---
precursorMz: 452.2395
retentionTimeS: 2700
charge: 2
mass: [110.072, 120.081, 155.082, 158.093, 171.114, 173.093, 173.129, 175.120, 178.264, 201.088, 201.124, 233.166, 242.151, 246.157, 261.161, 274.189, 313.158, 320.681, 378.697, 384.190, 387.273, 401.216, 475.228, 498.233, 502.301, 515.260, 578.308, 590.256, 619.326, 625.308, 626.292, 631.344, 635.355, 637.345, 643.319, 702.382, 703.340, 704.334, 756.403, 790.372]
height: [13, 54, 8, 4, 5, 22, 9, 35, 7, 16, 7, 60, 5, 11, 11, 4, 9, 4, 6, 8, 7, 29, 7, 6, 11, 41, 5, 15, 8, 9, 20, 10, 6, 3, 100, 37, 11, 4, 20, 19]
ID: FLQNPER
Certainty: 0.99
Molecular formula: C40H62N12O12; Monoisotopic mass: 902.4610 Da; Explained intensity: 62%; Backbone bonds with an ion: 5 of 6; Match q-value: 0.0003; Precursor neutral mass: 902.464 Da; Order taken from the database: P5-E6
Labelled peaks: {"175.12": "y(1) +R", "401.22": "y(3) +PE", "515.26": "y(4) +N", "643.32": "y(5) +Q", "756.40": "y(6) +L", "261.16": "b(2) +FL", "158.09": "y(1)-NH3", "384.19": "y(3)-NH3", "498.23": "y(4)-NH3", "625.31": "y(5)-H2O", "626.29": "y(5)-NH3", "313.16": "y(5)-H2O++", "233.17": "a(2)", "242.15": "int(LQ)", "120.08": "immonium F"}

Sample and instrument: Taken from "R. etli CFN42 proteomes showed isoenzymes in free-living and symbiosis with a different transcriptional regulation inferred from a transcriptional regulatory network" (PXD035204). This one is from Rhizobium etli CFN 42. Cells lysed in urea/CHAPS, reduced, alkylated with IAA, ethanol-precipitated, lysines chemically acetylated, trypsin-digested, SDC removed; nano-LC-MS/MS on Orbitrap, MaxQuant label-free identification. Experimental condition: strain: CFN42; material: bacteroids from root nodules; setting: symbiosis with Phaseolus vulgaris; time: 18 days post-inoculation. The proteins were cleaved with trypsin. Fragmentation by HCD; spectra measured on LTQ.